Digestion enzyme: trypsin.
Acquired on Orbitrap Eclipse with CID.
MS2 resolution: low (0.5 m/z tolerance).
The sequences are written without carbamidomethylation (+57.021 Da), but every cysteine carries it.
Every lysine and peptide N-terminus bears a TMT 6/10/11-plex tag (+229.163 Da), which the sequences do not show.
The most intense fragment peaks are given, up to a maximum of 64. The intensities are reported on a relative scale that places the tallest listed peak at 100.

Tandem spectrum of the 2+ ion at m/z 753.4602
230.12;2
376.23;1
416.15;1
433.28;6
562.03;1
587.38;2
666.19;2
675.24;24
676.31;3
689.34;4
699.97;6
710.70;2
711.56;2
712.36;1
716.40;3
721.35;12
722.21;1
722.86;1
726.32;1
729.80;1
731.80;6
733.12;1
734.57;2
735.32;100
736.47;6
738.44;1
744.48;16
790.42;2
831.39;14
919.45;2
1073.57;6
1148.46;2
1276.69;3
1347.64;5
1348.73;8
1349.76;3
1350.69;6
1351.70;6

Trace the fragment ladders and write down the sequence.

The neutral mass is 1504.906 Da for the 2+ precursor at m/z 753.4602.

In the y series, reading runs from the C-terminus and begins at water plus a proton (19.018):
y1 376.23: +357.21 = K(+229.16)
y2 433.28: +57.05 = G
y4 675.24: +241.96 = a gap that may be E + L/I, or N + Q (this step gives no order)
y5 790.42: +115.18 = D
y6 919.45: +129.03 = E
Going from the last y ion to the whole peptide (MH+): 586.46 = K(+229.16) with the terminal +229.16

b ladder, read from the N-terminal end, beginning with a proton (1.007):
b1 587.38: +586.37 = K(+229.16) with the terminal +229.16
b2 716.40: +129.02 = E
b3 831.39: +114.99 = D
b5 1073.57: +242.18 = a gap that may be E + L/I, or N + Q (this step gives no order)
Taking water and the last b ion from MH+ leaves 414.33 = a gap that may be G + K(+229.16) (this step gives no order)

Together the steps give KED{242.18}GK, with each open stretch written as its mass.

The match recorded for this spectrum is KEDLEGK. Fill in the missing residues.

- LE: calculated 242.127, observed 242.18
Peptide mass: 1504.907 Da (calculated).

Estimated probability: 99%
Explained peaks: 376.23 y_1 | 433.28 y_2 | 675.24 y_4 | 790.42 y_5 | 919.45 y_6 | 587.38 b_1 | 716.40 b_2 | 831.39 b_3 | 1073.57 b_5 | 744.48 p-H2O 2+ | 676.31 y_4 isotope